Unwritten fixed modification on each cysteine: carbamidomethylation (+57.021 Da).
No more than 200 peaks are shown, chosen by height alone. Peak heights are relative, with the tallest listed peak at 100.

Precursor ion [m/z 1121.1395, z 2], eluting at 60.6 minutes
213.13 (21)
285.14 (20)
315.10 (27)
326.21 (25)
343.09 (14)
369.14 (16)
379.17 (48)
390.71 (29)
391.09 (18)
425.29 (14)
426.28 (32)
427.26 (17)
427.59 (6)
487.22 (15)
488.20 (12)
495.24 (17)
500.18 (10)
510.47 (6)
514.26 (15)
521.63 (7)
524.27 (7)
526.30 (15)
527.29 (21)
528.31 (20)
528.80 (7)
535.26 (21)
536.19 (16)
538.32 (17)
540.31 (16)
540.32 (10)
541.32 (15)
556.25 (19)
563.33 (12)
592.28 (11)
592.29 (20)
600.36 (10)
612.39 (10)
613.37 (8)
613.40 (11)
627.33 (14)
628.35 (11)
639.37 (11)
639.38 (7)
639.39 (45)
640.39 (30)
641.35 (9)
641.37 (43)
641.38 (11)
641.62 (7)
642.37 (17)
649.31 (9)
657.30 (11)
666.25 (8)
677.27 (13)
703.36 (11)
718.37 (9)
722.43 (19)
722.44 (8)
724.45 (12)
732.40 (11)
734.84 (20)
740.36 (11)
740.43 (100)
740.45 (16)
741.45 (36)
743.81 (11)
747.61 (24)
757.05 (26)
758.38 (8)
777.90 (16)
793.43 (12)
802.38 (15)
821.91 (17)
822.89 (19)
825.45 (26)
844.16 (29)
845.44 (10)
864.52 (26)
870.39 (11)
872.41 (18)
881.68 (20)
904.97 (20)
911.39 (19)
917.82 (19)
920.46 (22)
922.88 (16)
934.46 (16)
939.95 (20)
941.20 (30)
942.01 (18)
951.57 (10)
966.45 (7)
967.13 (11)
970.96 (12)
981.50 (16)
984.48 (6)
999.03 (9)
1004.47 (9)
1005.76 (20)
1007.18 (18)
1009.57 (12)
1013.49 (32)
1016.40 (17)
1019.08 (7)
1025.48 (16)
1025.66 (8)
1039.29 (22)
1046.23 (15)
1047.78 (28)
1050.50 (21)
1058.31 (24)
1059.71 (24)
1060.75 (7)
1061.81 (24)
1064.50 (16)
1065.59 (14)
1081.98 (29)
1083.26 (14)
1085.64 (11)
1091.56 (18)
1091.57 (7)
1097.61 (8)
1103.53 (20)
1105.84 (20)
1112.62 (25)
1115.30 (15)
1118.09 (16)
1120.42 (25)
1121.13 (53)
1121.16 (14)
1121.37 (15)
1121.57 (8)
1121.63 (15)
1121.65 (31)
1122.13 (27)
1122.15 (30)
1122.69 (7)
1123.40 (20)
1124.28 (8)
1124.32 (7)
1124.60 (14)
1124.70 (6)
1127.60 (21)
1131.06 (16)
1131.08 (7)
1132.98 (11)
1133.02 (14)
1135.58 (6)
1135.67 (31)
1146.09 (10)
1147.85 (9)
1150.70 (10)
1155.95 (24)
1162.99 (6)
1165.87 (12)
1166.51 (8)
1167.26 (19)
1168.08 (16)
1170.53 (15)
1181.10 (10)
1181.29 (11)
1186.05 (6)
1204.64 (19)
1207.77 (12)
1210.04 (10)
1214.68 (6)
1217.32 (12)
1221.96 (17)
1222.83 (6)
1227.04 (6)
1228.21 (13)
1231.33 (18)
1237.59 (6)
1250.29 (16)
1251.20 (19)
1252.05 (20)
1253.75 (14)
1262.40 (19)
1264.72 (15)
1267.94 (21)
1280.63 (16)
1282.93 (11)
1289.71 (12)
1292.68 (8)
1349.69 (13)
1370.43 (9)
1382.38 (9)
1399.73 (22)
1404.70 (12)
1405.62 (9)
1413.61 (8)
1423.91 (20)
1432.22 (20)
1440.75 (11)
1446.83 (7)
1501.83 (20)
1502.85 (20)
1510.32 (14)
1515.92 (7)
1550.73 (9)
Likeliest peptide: VLLVDVTPLSLGIETVGGVMTK [fairly confident]
PTMs: none
Molecular formula: C101H177N23O31S
Theoretical neutral mass: 2240.2702 Da
Error: -2.5 ppm
Bonds covered: 13 of 21
Source protein: Heat shock 70 kDa protein (HSPA-5, A0AA51YE97)
Measured neutral mass: 2240.264 Da
Peaks accounted for: 379.17 [y3], 535.26 [y5], 592.29 [y6], 1091.56 [y11], 1204.64 [y12], 1404.70 [y14], 1501.83 [y15], 213.13 [b2], 326.21 [b3], 425.29 [b4], 540.31 [b5], 639.39 [b6], 740.43 [b7], 1150.70 [b11], 1207.77 [b12], 722.43 [b7-H2O], 1009.57 [a10], 1405.62 [y14 M+1], 1502.85 [y15 M+1]

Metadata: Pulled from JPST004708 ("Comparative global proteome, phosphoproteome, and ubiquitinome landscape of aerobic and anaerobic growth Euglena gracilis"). Taxon: Euglena gracilis. Sample conditions: strain: NIES-48; material: cells; treatment: anaerobic (sealed, dark, no shaking, 2 days); medium: nitrogen-free modified Cramer-Myers medium pH 3.5; extract: K-epsilon-GG ubiquitin remnant peptide enrichment; method: timsTOF HT, 60 min gradient, DDA. The digestion used trypsin. Fragment tolerance: 0.5 m/z.